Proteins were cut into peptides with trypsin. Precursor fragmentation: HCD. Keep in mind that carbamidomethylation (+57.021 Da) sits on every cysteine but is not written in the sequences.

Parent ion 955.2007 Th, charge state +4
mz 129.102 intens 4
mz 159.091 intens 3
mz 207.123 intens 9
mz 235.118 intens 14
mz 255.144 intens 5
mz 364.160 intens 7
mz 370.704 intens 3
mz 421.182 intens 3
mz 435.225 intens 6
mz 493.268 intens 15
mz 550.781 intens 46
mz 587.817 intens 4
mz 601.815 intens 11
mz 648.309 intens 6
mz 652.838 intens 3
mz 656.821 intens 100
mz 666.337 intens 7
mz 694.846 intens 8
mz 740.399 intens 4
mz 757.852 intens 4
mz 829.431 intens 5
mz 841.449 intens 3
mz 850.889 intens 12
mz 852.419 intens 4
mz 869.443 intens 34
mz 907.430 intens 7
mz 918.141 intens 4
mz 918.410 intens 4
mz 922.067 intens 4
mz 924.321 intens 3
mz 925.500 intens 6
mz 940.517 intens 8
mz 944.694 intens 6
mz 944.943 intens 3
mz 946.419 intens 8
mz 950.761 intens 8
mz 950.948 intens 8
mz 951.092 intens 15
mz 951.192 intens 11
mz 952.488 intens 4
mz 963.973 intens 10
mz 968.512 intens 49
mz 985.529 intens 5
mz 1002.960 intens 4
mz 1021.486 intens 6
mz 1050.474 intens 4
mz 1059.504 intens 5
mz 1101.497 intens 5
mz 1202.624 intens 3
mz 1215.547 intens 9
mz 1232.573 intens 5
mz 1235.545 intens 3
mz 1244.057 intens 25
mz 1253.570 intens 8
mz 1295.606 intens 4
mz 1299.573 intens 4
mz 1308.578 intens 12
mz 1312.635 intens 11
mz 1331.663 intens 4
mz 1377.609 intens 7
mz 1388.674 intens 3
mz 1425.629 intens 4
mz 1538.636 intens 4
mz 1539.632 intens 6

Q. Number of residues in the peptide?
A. A total of 33 residues.

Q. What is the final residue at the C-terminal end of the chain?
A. The residue is arginine (R).

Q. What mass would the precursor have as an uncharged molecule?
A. Computed: 3816.774 Da. Method: (m/z − 1.00728) × 4.

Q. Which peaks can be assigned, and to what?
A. 159.091 = W immonium, 207.123 = PH-CO internal, 235.118 = PH internal, 255.144 = y2-NH3, 364.160 = PHE internal, 370.704 = b6(2+), 421.182 = PHEG internal, 435.225 = b7(2+), 493.268 = y9(2+), 550.781 = y10(2+), 601.815 = b10(2+), 648.309 = y12-NH3(2+), 656.821 = y12(2+), 666.337 = b11(2+), 694.846 = b12(2+), 740.399 = b6, 757.852 = y14(2+), 829.431 = y8, 841.449 = a7, 850.889 = y15(2+), 852.419 = b7-NH3, 869.443 = b7, 907.430 = y16(2+), 918.410 = y24(3+), 940.517 = a8, 946.419 = b16(2+), 950.761 = y25(3+), 950.948 = precursor-NH3(4+), 951.092 = y25(3+) 13C, 951.192 = precursor-NH3(4+) 13C, 963.973 = y17(2+), 968.512 = b8, 985.529 = y9, 1002.960 = b17(2+), 1021.486 = y18(2+), 1059.504 = b18(2+), 1101.497 = y19(2+), 1202.624 = b10, 1215.547 = y21(2+), 1235.545 = y22-NH3(2+), 1244.057 = y22(2+), 1253.570 = b21(2+), 1295.606 = y12-NH3, 1299.573 = y23-H2O(2+), 1308.578 = y23(2+), 1312.635 = y12, 1331.663 = b11, 1388.674 = b12, 1425.629 = y25(2+)

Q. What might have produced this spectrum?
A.
1. [Carbamyl]-ALDRLQEVPHEGPMCDLLWSDPDDRGGWGISPR (99%)

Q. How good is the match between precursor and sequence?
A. m/z calculated: 955.2007. Resulting error: 0.0 ppm.

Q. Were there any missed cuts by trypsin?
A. 2, C-terminal to R4 and R25.

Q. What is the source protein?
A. Serine/threonine-protein phosphatase 2A catalytic subunit alpha isoform (PPP2CA, P67775), residues 182 to 214 (other genes whose proteins hold it: 1).